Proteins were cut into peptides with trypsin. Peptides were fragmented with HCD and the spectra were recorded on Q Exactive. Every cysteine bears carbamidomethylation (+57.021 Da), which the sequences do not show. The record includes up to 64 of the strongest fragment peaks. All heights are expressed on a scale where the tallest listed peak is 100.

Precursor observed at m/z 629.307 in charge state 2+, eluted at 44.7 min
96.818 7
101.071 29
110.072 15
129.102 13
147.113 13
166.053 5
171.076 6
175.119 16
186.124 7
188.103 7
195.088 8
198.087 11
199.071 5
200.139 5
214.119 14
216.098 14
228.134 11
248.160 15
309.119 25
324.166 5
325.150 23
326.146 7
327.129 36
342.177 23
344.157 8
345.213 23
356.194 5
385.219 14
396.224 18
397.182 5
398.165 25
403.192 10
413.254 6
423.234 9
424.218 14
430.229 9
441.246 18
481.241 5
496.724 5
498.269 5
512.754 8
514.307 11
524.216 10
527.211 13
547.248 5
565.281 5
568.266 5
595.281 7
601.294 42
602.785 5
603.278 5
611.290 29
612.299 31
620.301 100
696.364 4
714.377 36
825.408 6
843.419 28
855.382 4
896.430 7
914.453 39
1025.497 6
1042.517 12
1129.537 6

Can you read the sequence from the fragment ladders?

With a charge of 2+, the precursor at m/z 629.307 amounts to 1256.599 Da as a neutral molecule.

y series read C-terminus first; origin at water plus a proton (19.018):
y1 147.113: +128.095 = K
y2 248.160: +101.047 = T
y3 385.219: +137.059 = H
y5 601.294: +216.075 = tentatively D + T, or E + S, order unknown
y6 714.377: +113.083 = L/I
y7 843.419: +129.042 = E
y8 914.453: +71.034 = A
y9 1042.517: +128.064 = Q
y10 1129.537: +87.020 = S
From the last y ion up to MH+: 128.07 = Q

b-ion ladder, read starting at the N-terminus, from a single proton (1.007):
b2 216.098: +215.091 = tentatively N + T, or Q + S, order unknown
b3 344.157: +128.059 = Q

Sequence with mass gaps: QSQAEL<gap 216.075>HTK. L = Leu or Ile.

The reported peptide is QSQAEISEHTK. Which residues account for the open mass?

Gap 216.075 -> SE (216.075)
Calculated mass 1256.600 Da; observed 1256.599 Da.

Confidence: almost certain, 99%
Peaks accounted for: 620.301: prec-H2O^2+, 601.294: y5, 914.453: y8, 327.129: b3-NH3, 714.377: y6, 101.071: a1, 843.419: y7, 398.165: b4-NH3, 110.072: immonium H, 248.160: y2, 216.098: b2, 385.219: y3, 527.211: b5-NH3, 147.113: y1, 129.102: y1-H2O, 1042.517: y9, 198.087: b2-H2O, 512.754: y9-H2O^2+, 344.157: b3, 326.146: b3-H2O, 188.103: a2, 1129.537: y10, 825.408: y7-H2O, 1025.497: y9-NH3, 199.071: b2-NH3, 397.182: b4-H2O, 565.281: y10^2+, 547.248: b10-H2O^2+, 496.724: b9-H2O^2+, 855.382: b8-H2O, 696.364: y6-H2O